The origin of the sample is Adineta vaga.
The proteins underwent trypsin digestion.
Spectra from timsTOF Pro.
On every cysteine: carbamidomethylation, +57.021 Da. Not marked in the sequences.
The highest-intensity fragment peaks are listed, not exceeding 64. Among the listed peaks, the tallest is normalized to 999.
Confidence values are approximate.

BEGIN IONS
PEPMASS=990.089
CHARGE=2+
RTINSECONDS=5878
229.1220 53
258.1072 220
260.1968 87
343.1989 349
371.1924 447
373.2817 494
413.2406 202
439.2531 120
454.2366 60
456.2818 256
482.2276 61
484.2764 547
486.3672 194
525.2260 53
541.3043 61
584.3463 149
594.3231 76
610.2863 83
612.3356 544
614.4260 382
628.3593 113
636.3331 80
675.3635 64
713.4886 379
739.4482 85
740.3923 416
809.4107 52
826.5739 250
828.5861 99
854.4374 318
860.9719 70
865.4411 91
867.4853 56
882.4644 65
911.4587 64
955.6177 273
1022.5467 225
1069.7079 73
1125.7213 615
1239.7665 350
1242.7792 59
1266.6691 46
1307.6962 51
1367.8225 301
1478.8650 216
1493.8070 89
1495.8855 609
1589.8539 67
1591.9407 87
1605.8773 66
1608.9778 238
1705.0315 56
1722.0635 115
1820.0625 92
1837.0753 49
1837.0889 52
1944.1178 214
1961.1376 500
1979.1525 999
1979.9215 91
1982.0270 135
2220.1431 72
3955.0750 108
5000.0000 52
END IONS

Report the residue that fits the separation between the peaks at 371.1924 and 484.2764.
Observed 113.0840, residue mass 113.0841, matched to leucine or isoleucine (L/I).

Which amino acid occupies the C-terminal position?
The residue is lysine (K).

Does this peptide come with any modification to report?
No, nothing to report.

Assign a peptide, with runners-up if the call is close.
AADLLQQNGLEIVQILLK [very strong, 99%]

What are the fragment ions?
| m/z | ion |
|---|---|
| 258.1072 | b3 |
| 260.1968 | y2 |
| 343.1989 | a4 |
| 371.1924 | b4 |
| 373.2817 | y3 |
| 413.2406 | internal ADLL |
| 456.2818 | a5 |
| 484.2764 | b5 |
| 486.3672 | y4 |
| 594.3231 | b6-H2O |
| 612.3356 | b6 |
| 614.4260 | y5 |
| 713.4886 | y6 |
| 739.4482 | y13-H2O(2+) |
| 740.3923 | b7 |
| 826.5739 | y7 |
| 854.4374 | b8 |
| 911.4587 | b9 |
| 955.6177 | y8 |
| 1125.7213 | y10 |
| 1239.7665 | y11 |
| 1266.6691 | b12 |
| 1367.8225 | y12 |
| 1478.8650 | y13-NH3 |
| 1493.8070 | b14 |
| 1495.8855 | y13 |
| 1589.8539 | b15-NH3 |
| 1591.9407 | y14-NH3 |
| 1608.9778 | y14 |
| 1705.0315 | y15-NH3 |
| 1722.0635 | y15 |
| 1820.0625 | y16-NH3 |
| 1837.0753 | y16 |
| 1979.1525 | precursor |

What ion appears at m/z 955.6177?
The annotation at m/z 955.6177 is y8, which stands for the last 8 residues (EIVQILLK), charge 1+.

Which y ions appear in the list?
y2, y3, y4, y5, y6, y7, y8, y10, y11, y12, y13, y14, y15 and y16.

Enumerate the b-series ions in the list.
b3, b4, b5, b6, b7, b8, b9, b12 and b14.

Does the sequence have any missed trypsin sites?
There are none.